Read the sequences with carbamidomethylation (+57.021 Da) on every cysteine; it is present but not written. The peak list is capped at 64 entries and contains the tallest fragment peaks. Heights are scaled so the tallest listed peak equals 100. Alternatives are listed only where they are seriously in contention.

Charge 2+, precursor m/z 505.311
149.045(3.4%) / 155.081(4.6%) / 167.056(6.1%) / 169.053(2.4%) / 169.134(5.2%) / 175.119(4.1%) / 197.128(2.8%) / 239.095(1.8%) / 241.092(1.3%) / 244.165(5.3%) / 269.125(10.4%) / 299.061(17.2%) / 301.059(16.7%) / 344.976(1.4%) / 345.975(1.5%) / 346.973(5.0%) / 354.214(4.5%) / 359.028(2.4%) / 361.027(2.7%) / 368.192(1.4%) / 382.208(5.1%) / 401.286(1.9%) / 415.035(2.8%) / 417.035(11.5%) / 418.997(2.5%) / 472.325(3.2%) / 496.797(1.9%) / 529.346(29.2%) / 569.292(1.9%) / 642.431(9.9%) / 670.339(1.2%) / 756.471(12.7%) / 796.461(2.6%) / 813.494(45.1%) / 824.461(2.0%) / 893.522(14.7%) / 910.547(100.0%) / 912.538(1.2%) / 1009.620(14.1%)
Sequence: VPGNLGAILR
Certainty: high
Elemental formula: C45H80N14O12
Explained intensity: 74%
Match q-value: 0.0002
Peaks accounted for:
- 155.081: internal-PG
- 169.134: a2
- 175.119: y1
- 197.128: b2
- 269.125: internal-PGN
- 368.192: b4
- 382.208: internal-PGNL
- 401.286: y3
- 472.325: y4
- 496.797: precursor-NH3++
- 529.346: y5
- 642.431: y6
- 756.471: y7
- 796.461: y8-NH3
- 813.494: y8
- 893.522: y9-NH3
- 910.547: y9
- 1009.620: precursor

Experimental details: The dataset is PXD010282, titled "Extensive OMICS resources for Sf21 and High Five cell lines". Organisms in this study: Spodoptera frugiperda and Trichoplusia ni. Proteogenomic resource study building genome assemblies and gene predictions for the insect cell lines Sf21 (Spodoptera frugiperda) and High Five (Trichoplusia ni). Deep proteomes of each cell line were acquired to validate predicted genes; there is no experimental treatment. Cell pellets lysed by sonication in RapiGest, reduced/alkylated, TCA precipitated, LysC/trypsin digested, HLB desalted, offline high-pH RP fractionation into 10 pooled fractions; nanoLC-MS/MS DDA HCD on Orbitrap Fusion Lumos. Conditions of this sample: strain: High Five; material: cells; extract: tryptic peptides, high pH reversed-phase prefractionated; method: MaxQuant Andromeda peak list, HCD FTMS. The digest was prepared with trypsin. Peaks come from MaxQuant's processed lists, in which most multiply charged fragments are given as 1+.